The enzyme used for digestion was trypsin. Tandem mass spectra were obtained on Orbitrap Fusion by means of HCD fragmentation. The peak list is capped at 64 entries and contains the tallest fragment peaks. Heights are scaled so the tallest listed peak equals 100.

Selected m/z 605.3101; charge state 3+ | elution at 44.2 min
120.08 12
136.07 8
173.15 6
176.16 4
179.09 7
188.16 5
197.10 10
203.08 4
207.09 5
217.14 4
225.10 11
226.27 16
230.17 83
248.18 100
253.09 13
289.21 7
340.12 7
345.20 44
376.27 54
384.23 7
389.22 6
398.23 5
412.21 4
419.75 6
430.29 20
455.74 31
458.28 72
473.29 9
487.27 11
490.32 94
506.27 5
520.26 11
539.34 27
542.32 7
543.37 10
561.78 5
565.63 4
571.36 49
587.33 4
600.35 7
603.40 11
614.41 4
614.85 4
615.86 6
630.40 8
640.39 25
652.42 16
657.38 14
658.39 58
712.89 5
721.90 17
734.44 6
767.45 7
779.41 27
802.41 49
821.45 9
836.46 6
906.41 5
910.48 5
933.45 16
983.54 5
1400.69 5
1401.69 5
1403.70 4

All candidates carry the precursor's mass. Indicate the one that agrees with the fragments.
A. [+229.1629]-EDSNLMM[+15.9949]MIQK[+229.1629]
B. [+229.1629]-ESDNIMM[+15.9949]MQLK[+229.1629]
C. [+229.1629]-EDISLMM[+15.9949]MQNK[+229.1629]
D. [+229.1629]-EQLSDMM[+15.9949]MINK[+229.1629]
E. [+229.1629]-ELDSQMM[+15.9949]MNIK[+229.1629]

Choice D ([+229.1629]-EQLSDMM[+15.9949]MINK[+229.1629]). Number of matched b and y ions: 1 for A, 1 for B, 3 for C, 8 for D and 6 for E.

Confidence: 90%
Also possible: [+229.1629]-EQLSDMMM[+15.9949]INK[+229.1629] (5%)
Annotated peaks (top candidate):
| m/z | ion |
|---|---|
| 376.27 | y(1) +K[+229.1629] |
| 490.32 | y(2) +N |
| 603.40 | y(3) +I |
| 734.44 | y(4) +M |
| 487.27 | b(2) +[+229.1629]-EQ |
| 600.35 | b(3) +L |
| 802.41 | b(5) +SD |
| 933.45 | b(6) +M |
| 473.29 | y(2)-NH3 |
| 230.17 | cleaved tag |